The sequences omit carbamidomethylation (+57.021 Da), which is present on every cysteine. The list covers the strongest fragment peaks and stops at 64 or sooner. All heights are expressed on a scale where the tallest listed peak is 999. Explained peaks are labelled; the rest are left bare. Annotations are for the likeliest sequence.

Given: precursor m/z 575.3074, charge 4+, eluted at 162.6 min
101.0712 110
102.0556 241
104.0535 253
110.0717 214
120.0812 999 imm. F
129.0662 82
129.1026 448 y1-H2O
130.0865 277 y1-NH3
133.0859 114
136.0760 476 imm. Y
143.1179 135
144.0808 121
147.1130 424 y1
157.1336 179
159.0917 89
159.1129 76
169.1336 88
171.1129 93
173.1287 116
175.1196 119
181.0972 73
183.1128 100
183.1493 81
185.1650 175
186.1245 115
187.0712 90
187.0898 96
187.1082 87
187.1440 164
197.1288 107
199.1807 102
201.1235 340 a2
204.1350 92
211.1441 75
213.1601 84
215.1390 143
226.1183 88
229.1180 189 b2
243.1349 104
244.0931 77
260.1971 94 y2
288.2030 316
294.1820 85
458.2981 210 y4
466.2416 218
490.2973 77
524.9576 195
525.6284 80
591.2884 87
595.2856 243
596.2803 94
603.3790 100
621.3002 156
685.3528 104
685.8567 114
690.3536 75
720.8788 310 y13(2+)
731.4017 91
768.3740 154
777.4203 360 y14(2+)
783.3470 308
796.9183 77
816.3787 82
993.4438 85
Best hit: IDATSASVLASRFDVSGYPTIK - 0.90
Modifications: none; Elemental formula: C102H164N26O34; Calculated monoisotopic mass: 2297.1903 Da; Intensity explained: 38%; Backbone bonds with an ion: 6 of 21; Organism: Homo sapiens; Residues the ladder does not order: I1-D2, A3-V8, A10-Y18, P19-T20

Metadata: Derived from Homo sapiens. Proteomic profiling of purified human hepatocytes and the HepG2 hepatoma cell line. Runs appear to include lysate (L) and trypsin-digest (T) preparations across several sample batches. Sample conditions: method: Q Exactive, LC-MS/MS. The peptides come from proteins digested with trypsin. MS/MS fragmentation: HCD.